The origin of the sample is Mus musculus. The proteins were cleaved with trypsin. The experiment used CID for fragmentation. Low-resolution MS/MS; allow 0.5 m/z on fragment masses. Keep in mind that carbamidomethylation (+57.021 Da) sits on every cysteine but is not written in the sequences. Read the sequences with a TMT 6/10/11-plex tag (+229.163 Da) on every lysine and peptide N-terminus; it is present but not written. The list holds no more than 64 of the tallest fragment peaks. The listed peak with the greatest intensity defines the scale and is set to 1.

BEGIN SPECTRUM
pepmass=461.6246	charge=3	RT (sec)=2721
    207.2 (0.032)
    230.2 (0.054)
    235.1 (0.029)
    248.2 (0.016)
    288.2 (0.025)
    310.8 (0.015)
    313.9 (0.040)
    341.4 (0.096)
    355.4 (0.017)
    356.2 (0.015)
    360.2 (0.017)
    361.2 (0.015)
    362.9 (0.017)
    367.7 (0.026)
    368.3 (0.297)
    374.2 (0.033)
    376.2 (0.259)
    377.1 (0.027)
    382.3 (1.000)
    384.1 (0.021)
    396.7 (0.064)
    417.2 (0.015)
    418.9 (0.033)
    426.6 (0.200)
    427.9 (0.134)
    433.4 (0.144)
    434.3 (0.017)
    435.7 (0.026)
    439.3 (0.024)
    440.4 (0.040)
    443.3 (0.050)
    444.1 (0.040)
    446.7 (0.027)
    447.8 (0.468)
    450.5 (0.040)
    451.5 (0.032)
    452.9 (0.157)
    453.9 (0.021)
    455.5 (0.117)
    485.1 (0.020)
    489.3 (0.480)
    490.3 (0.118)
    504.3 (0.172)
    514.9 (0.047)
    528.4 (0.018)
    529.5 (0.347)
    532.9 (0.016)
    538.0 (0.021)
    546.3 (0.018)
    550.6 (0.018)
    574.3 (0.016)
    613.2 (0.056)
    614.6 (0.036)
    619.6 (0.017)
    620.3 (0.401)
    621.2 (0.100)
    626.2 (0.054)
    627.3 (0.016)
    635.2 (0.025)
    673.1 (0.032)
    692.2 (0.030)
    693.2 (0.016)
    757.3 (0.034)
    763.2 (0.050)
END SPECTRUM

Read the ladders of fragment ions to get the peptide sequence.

Precursor neutral mass is 1381.852 Da (m/z 461.6246, charge state 3+).

y series, reading in from the C-terminus, initial value water plus a proton (19.018):
y1 376.2: +357.2 = K(+229.16)
y2 489.3: +113.1 = L/I
y3 620.3: +131.0 = M
y4 757.3: +137.0 = H
Interval from the last y ion to the full peptide (MH+): 625.6 = a gap that this step does not resolve

Starting from a proton (1.007), the b series reads from the N-terminus:
b 529.5: +528.5 = possibly L/I + W, after taking off the terminal +229.16
b 626.2: +96.7 = P

From these steps alone: [528.5 Da]PHMLK. Leu and Ile weigh the same, so both are written L.

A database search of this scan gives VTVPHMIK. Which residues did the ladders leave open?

528.5: [+229.1629]-VTV, 528.347 by calculation
The whole peptide comes to 1381.852 Da, against 1381.852 measured.

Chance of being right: 0.99
Matched peaks: y1 = 376.2; y1+i = 377.1; b5(2+) = 382.3; b6(2+) = 447.8; parent-18(3+) = 455.5; y2 = 489.3; y2+i = 490.3; b7(2+) = 504.3; b3 = 529.5; y3 = 620.3; y3+i = 621.2; b4 = 626.2; b4+i = 627.3; y4 = 757.3